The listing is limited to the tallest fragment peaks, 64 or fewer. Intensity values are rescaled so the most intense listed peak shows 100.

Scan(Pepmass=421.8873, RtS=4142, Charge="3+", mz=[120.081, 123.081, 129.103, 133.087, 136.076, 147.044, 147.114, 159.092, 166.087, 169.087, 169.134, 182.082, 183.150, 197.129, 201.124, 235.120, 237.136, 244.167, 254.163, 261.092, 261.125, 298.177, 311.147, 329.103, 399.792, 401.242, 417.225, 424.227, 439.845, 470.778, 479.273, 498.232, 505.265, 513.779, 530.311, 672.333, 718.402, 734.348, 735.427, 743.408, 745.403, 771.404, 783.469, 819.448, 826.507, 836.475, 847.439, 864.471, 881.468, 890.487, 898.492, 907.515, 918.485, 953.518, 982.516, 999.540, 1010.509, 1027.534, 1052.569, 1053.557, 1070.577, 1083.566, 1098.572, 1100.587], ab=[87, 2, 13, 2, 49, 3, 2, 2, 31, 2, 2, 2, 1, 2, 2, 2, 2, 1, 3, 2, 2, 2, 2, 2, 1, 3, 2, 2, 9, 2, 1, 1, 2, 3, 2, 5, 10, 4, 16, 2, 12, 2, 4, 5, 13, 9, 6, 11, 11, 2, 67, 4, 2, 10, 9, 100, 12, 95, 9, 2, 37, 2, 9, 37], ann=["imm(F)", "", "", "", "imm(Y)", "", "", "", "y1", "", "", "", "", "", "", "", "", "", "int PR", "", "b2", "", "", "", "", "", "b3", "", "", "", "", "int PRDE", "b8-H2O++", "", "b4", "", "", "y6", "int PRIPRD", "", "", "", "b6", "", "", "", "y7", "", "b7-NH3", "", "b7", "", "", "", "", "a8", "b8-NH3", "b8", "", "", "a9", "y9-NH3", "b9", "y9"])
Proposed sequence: YPRIPRDEAF
Confidence in the match: 99%
Modifications: none
Elemental formula: C58H86N16O16
Mass error: -0.6 ppm
Share of listed intensity explained: 77%
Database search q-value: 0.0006
Observed mass: 1262.640 Da

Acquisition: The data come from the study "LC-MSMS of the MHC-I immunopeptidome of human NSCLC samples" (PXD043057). organism=Homo sapiens. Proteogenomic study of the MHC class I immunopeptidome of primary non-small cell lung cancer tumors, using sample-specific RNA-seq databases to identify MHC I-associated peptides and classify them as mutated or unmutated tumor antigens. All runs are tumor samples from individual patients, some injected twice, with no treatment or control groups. Sample conditions: material: lung tumor tissue; clinical group: non-small cell lung carcinoma; extract: MHC class I immunoprecipitation (W6/32), eluted peptides. The peptides were measured without protease digestion. Mass spectrometer used: orbitrap.